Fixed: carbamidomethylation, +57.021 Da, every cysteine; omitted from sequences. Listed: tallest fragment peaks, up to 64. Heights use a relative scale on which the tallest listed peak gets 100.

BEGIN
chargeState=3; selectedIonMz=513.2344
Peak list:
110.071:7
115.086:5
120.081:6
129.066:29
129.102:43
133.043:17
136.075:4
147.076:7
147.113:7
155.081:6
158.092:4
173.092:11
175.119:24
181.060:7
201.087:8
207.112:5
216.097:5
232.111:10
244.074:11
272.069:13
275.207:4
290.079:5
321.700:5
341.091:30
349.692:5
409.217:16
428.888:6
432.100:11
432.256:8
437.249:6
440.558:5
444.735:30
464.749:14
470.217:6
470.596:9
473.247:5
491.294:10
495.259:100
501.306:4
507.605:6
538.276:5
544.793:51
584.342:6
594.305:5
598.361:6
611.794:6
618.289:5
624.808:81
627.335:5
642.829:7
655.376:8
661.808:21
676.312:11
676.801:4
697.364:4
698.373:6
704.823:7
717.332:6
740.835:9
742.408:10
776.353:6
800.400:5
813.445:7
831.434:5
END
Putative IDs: {"ECCVTAGGRDGTVR": 0.99}
Elemental formula: C58H100N22O23S2
Explained intensity: 53%
From protein: U3 small nucleolar RNA-interacting protein 2 (Rrp9, Q91WM3)
Location: 295-308
Protein's organism: Mus musculus
Precursor neutral mass: 1536.681 Da
Fragment annotation: internal AG at 129.066; imm(C(cam)) at 133.043; internal TA-H2O at 155.081; y1-NH3 at 158.092; internal TA at 173.092; y1 at 175.119; b2-H2O at 272.069; b2 at 290.079; y8++ at 409.217; b3-H2O at 432.100; y4 at 432.256; y9++ at 444.735; y13+++ at 470.217; y10++ at 495.259; y11++ at 544.793; y12++ at 624.808; y13++ at 704.823; y8-NH3 at 800.400

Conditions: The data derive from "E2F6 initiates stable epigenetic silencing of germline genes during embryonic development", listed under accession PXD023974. Sample species: Mus musculus. Sample details: strain: E14TG2a embryonic stem cells; material: nuclear extract; genotype: 3xHA-E2F6 expressing; treatment: anti-HA immunoprecipitation. Recorded on Q Exactive Plus.